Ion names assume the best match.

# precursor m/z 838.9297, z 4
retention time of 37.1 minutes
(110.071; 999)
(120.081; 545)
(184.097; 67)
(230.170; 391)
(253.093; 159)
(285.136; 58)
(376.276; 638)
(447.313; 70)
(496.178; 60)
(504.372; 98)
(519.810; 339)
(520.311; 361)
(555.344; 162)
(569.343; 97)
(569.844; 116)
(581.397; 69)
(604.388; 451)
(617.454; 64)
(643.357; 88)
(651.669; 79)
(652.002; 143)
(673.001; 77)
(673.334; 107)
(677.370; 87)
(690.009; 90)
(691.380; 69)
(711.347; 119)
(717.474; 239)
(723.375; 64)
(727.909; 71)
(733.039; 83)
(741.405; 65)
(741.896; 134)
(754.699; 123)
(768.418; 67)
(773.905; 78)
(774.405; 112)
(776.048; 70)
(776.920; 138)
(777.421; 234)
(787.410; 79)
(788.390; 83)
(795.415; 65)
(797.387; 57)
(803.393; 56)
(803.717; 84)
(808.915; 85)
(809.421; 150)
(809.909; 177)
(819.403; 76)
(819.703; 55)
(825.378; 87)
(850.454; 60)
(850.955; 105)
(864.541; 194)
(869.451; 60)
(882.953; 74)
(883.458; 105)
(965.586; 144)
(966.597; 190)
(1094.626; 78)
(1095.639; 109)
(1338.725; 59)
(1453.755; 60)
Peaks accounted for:
| m/z | ion |
|---|---|
| 376.276 | y1 |
| 604.388 | y2 |
| 717.474 | y3 |
| 864.541 | y4 |
| 965.586 | y5 |
| 1094.626 | y6 |
| 795.415 | y10 2+ |
| 519.810 | b7 2+ |
| 569.343 | b8 2+ |
| 808.915 | b12 2+ |
| 581.397 | b3-NH3 |
| 253.093 | internal-HD |
| 285.136 | internal-FH |
| 496.178 | internal-HDNE |
| 110.071 | immonium H |
| 120.081 | immonium F |
| 230.170 | tag ion |
| 520.311 | b7 2+ M+1 |
| 569.844 | b8 2+ M+1 |
| 809.421 | b12 2+ M+1 |
Best candidate: (tmt)-LVRPEVDVM(ox)C(cam)TAFHDNEETFLK(succ)K(tmt), probability 40%
Observed mass: 3351.690 Da

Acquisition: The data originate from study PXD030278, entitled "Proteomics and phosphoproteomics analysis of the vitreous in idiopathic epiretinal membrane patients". The biological source of the sample is Homo sapiens. Digestion: trypsin. The fragmentation method was HCD, and the measurements were made on Orbitrap Exploris 480.